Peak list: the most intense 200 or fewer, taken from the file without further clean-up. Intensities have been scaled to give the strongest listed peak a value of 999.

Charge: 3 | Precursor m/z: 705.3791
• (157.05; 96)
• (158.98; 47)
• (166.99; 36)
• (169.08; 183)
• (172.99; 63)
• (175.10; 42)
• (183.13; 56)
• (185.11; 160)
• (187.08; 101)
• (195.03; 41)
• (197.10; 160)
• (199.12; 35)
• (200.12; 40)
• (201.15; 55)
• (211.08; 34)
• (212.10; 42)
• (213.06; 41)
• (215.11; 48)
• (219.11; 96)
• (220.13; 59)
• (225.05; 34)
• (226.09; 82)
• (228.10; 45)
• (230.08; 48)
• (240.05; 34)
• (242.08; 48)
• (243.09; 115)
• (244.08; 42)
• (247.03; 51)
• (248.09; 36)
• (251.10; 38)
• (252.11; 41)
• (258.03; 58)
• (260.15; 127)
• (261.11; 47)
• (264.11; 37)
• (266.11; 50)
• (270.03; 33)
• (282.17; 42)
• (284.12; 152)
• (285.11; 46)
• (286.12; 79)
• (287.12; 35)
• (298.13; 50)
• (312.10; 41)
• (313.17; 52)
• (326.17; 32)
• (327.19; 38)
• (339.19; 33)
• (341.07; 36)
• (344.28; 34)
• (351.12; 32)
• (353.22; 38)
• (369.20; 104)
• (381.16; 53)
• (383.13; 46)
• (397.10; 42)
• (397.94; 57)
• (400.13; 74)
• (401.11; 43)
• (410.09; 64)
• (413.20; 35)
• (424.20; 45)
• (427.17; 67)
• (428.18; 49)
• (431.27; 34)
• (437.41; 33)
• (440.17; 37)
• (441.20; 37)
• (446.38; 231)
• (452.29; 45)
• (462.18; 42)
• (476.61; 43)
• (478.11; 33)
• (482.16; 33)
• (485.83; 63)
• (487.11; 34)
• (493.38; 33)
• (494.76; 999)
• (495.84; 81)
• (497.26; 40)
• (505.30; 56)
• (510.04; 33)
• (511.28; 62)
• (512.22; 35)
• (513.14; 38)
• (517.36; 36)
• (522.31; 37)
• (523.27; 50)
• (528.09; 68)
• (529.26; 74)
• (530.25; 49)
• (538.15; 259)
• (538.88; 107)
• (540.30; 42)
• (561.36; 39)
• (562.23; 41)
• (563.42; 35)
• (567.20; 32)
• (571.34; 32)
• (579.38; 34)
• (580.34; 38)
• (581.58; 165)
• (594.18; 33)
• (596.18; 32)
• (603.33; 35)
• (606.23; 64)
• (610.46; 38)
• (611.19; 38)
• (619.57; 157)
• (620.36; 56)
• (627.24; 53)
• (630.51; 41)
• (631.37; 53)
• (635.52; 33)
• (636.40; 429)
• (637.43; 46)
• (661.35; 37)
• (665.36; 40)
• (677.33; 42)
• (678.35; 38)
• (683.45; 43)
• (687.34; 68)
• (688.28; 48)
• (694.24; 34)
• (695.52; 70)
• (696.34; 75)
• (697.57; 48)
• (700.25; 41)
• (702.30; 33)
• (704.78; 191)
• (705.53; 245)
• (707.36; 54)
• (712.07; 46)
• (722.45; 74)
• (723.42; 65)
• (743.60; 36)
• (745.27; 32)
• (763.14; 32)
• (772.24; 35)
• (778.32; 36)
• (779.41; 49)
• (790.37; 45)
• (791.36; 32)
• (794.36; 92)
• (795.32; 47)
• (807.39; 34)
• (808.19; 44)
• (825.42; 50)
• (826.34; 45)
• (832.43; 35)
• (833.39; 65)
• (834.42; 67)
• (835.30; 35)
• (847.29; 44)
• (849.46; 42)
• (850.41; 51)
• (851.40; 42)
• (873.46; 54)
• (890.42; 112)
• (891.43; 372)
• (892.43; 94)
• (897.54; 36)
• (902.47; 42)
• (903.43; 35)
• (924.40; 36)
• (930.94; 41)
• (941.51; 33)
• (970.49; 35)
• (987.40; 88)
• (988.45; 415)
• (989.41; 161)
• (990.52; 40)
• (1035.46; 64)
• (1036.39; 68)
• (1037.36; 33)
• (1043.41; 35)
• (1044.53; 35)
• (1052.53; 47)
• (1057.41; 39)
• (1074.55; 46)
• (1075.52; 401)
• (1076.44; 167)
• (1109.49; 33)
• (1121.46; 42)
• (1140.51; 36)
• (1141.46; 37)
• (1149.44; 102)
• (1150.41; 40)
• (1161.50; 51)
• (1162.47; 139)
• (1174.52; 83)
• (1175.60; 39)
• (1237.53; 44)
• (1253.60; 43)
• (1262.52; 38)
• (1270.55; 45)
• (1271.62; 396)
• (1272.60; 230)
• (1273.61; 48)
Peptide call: DGLNQTTIPVSPPSTTK(+8)PSR(+10) (high, 99%)
Modifications: a heavy SILAC label on K17 and a heavy SILAC label on R20
Elemental formula: C77[13C]12H150N20[15N]6O32
Monoisotopic mass: 2113.1134 Da
Precursor error: +1.0 ppm
Explained intensity: 34%
Protein: La-related protein 4 (LARP4, Q71RC2)
Position in protein: 573-592
Observed mass: 2113.115 Da
Residues whose order the peaks leave open: D1-G2, Q5-I8, S14-T16, P18-S19
Assignments:
- y9++, 494.76
- y12++, 636.40
- y9, 988.45
- y10, 1075.52
- y12, 1271.62
- y8, 891.43
- y10++, 538.15
- y8++, 446.38
- y12 M+1, 1272.60
- y10 M+1, 1076.44
- y9 M+1, 989.41
- y1, 185.11
- y3, 369.20
- y8 M+1, 892.43
- y7, 794.36
- y11, 1174.52
- b3, 286.12
- b4, 400.13
- b2, 172.99
- y4, 505.30
- y7 M+1, 795.32
- y11 M+1, 1175.60

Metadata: Species sampled: Homo sapiens. The experiment used Orbitrap Fusion as its mass spectrometer. Fragment m/z values are accurate only to about 0.5.